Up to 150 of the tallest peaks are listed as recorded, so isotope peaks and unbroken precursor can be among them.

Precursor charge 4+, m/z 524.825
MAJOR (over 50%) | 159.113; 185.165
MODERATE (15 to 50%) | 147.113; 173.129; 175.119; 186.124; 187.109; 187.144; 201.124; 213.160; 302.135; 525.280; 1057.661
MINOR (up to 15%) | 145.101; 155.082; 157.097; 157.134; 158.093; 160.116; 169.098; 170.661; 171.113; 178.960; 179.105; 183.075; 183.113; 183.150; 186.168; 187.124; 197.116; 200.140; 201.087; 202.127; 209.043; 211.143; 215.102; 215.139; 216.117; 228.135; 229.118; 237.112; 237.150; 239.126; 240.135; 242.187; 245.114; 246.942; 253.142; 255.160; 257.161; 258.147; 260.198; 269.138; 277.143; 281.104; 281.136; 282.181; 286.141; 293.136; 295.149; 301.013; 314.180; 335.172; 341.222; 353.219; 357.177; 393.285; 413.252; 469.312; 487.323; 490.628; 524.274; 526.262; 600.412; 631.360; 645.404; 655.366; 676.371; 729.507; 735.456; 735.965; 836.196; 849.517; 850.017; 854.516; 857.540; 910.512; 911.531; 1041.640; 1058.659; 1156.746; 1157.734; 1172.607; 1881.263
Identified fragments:
- 185.165: a2
- 302.135: internal-SVD
- 187.144: y3++
- 147.113: y1
- 213.160: b2
- 1057.661: y9
- 849.517: y16++
- 286.141: internal-DLG
- 260.198: y2
- 1058.659: y9 isotope
- 357.177: internal-DLGA
- 186.168: a2 isotope
- 857.540: y7
- 242.187: y2-H2O
- 735.456: y14++
- 850.017: y16++ isotope
- 282.181: b3-H2O
- 487.323: y4
- 600.412: y5
- 1156.746: y10
- 676.371: b14-NH3++
- 257.161: internal-AGK
- 314.180: internal-GAGK
- 469.312: y4-H2O
ID: VLSVDLGAGKVTVEKLNIIK, probability 0.99
Modified residues: none
Molecular formula: C95H170N24O28
Calculated mass: 2095.2616 Da
Intensity explained: 33%
Backbone bonds with an ion: 11 of 19
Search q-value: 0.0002
Protein match: Large ribosomal subunit protein uL24 (rplX, A0A0K2G9M7)
Protein positions: 33-52
Species: Nitrospira moscoviensis
Neutral mass: 2095.271 Da

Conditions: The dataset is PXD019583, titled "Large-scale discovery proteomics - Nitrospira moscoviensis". organism=Nitrospira moscoviensis. Sample conditions: strain: M-1; genome: NZ_CP011801.1; material: cells; medium: NOB mineral salts medium with nitrite; setting: membrane bioreactor, steady state; extract: membrane protein fraction (DDM solubilised). The proteins were cleaved with trypsin. Instrument = Q Exactive.